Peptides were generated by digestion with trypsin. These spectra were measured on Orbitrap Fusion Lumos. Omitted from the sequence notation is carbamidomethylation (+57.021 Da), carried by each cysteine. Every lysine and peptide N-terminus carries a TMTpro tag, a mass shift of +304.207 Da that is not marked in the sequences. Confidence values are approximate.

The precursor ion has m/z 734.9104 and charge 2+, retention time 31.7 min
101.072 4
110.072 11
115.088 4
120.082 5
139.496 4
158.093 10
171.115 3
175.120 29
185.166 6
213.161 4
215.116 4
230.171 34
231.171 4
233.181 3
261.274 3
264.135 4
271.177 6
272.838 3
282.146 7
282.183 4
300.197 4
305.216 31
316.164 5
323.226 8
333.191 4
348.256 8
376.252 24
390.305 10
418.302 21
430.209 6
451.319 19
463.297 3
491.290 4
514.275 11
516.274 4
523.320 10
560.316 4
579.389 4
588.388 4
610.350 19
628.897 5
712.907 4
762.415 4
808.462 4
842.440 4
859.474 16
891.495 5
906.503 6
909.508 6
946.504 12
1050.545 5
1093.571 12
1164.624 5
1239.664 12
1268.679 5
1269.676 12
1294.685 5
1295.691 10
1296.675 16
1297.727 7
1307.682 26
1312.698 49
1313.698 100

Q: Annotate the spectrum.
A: 305.22 tag ion | 175.12 y1+ | 376.25 b1+ | 610.35 b3+ | 859.47 y8+ | 1093.57 y10+ | 946.50 y9+ | 158.09 y1-NH3+ | 523.32 b2+ | 348.26 a1+ | 430.21 y4-NH3+ | 909.51 b6+ | 1294.69 b10+ | 120.08 imm. F | 891.50 b6-H2O+ | 316.16 y3-NH3+ | 808.46 b5+ | 842.44 y8-NH3+ | 333.19 y3+ | 215.12 y2-NH3+ | 762.42 y7+ | 560.32 y5+

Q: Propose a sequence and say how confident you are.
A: AFSPTTINTGR
Chance of being right: 0.99